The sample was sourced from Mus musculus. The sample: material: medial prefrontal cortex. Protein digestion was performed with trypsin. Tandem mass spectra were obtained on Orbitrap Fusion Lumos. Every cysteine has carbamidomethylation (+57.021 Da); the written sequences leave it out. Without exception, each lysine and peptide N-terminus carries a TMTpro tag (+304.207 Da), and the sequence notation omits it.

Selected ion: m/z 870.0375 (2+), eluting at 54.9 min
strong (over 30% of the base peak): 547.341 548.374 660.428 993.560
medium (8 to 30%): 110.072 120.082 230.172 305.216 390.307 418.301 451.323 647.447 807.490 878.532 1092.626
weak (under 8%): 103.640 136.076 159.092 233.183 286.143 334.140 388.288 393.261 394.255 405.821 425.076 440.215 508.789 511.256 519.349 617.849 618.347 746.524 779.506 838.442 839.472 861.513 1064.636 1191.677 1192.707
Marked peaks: 120.082 imm. F, 305.216 tag ion, 334.140 int FAD, 390.307 a1, 418.301 b1, 451.323 y1, 519.349 a2, 547.341 b2, 548.374 y2, 647.447 y3, 660.428 b3, 746.524 y4, 779.506 a4, 807.490 b4, 861.513 precursor-NH3 2+, 878.532 b5, 993.560 b6, 1064.636 a7, 1092.626 b7, 1191.677 b8, 1192.707 y8
First choice: IELFADVVPK
Confidence: 99%
Next best: none
Modifications: only the fixed ones
Molecular formula: C70[13C]14H137N13[15N]4O21
Backbone bonds with an ion: 9 of 9